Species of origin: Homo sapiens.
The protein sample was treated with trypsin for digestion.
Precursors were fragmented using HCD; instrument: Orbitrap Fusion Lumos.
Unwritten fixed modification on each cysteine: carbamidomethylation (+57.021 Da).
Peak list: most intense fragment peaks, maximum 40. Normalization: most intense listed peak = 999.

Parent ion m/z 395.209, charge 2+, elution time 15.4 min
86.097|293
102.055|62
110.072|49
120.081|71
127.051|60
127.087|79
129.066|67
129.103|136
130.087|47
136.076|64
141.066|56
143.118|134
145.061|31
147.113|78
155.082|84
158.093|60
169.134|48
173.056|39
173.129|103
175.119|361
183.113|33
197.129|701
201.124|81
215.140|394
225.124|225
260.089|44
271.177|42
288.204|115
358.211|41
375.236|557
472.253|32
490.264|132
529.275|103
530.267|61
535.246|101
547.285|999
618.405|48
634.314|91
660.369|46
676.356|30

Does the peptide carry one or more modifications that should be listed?
Nope.

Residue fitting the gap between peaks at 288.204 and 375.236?
Delta = 87.032; match: serine (S) (residue mass 87.032).

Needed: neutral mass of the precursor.
Mass (neutral) 788.403 Da, computed as (m/z − 1.00728) × 2.

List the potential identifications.
ELGDSLR
Confidence: near certain

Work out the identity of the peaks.
86.097 is imm L/I; 102.055 is a(1); 145.061 is internal-GD-CO; 158.093 is y(1)-NH3; 173.056 is internal-GD; 173.129 is internal-SL-CO; 175.119 is y(1); 183.113 is internal-SL-H2O; 201.124 is internal-SL; 215.140 is a(2); 225.124 is b(2)-H2O; 260.089 is internal-GDS; 271.177 is y(2)-NH3; 288.204 is y(2); 358.211 is y(3)-NH3; 375.236 is y(3); 472.253 is y(4)-H2O; 490.264 is y(4); 529.275 is y(5)-H2O; 547.285 is y(5); 660.369 is y(6)

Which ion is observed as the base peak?
m/z 547.285 is labelled y(5), which refers to the last 5 residues (GDSLR), charge 1+.